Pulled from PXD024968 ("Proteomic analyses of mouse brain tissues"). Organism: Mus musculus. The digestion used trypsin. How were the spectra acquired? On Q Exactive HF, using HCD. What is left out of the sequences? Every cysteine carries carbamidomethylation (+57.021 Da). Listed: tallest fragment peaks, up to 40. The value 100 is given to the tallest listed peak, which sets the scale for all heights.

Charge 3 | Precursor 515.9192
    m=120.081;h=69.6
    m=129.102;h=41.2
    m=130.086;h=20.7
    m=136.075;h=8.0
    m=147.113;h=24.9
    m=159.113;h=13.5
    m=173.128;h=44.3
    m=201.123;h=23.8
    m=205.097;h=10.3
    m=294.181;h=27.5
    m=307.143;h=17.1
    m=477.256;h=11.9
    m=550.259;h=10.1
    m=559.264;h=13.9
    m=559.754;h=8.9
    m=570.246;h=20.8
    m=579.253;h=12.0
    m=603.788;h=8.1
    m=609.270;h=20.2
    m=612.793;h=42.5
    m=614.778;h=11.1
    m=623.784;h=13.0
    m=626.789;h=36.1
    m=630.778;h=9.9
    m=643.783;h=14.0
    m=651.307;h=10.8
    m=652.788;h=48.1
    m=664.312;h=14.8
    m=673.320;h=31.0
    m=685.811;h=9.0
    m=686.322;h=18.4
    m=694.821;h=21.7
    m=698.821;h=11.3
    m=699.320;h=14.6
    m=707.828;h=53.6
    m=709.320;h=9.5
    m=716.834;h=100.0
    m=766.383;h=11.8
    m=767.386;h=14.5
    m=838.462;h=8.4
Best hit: LSVEALNSLTGEFK, carrying a calcium ion in place of two protons (+37.947 Da) at an undetermined site
How sure: 40%
Lower-ranked matches: none in contention
Peak identities:
    m=120.081;h=69.6 (imm F)
    m=129.102;h=41.2 (y1-H2O)
    m=130.086;h=20.7 (y1-NH3)
    m=136.075;h=8.0 (?)
    m=147.113;h=24.9 (y1)
    m=159.113;h=13.5 (?)
    m=173.128;h=44.3 (a2)
    m=201.123;h=23.8 (b2)
    m=205.097;h=10.3 (?)
    m=294.181;h=27.5 (y2)
    m=307.143;h=17.1 (?)
    m=477.256;h=11.9 (?)
    m=550.259;h=10.1 (?)
    m=559.264;h=13.9 (?)
    m=559.754;h=8.9 (?)
    m=570.246;h=20.8 (?)
    m=579.253;h=12.0 (?)
    m=603.788;h=8.1 (?)
    m=609.270;h=20.2 (?)
    m=612.793;h=42.5 (?)
    m=614.778;h=11.1 (y11-H2O^2)
    m=623.784;h=13.0 (y11^2)
    m=626.789;h=36.1 (?)
    m=630.778;h=9.9 (?)
    m=643.783;h=14.0 (?)
    m=651.307;h=10.8 (b6)
    m=652.788;h=48.1 (?)
    m=664.312;h=14.8 (y12-H2O^2)
    m=673.320;h=31.0 (y12^2)
    m=685.811;h=9.0 (?)
    m=686.322;h=18.4 (?)
    m=694.821;h=21.7 (?)
    m=698.821;h=11.3 (?)
    m=699.320;h=14.6 (?)
    m=707.828;h=53.6 (y13-H2O^2)
    m=709.320;h=9.5 (?)
    m=716.834;h=100.0 (y13^2)
    m=766.383;h=11.8 (?)
    m=767.386;h=14.5 (?)
    m=838.462;h=8.4 (?)